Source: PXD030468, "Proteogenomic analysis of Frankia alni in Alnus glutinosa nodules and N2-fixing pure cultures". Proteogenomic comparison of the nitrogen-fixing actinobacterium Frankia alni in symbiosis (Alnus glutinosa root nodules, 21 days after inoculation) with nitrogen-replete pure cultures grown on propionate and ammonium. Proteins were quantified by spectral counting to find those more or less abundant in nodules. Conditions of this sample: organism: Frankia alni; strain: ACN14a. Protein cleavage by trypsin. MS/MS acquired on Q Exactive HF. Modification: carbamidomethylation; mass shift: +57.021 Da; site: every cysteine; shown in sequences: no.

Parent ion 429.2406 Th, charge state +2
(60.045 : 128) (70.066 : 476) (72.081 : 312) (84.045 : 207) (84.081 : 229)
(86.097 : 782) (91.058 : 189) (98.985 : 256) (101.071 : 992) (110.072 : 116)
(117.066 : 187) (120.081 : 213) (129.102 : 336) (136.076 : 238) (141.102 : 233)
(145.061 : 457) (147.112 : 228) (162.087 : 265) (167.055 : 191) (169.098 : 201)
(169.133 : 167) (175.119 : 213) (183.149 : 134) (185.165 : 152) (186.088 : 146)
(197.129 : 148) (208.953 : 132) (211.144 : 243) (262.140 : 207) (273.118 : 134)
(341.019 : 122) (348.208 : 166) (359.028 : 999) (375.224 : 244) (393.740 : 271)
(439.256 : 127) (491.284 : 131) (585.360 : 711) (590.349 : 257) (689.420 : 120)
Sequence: SGQPLLDK
How sure: confident
Mods: none
Molecular formula: C37H64N10O13
Calculated mass: 856.4654 Da
Intensity explained: 51%
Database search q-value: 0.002
Observed mass: 856.467 Da
Interpreted peaks: immonium Q (101.071), immonium L/I (86.097), y5+ (585.360), immonium P (70.066), b2+ (145.061), y1-H2O+ (129.102), y3+ (375.224), immonium K-NH3 (84.081), y1+ (147.112), immonium Q-NH3 (84.045), y2+ (262.140), a2+ (117.066), y6-H2O++ (348.208), b3+ (273.118), a1+ (60.045), internal-PLLD (439.256)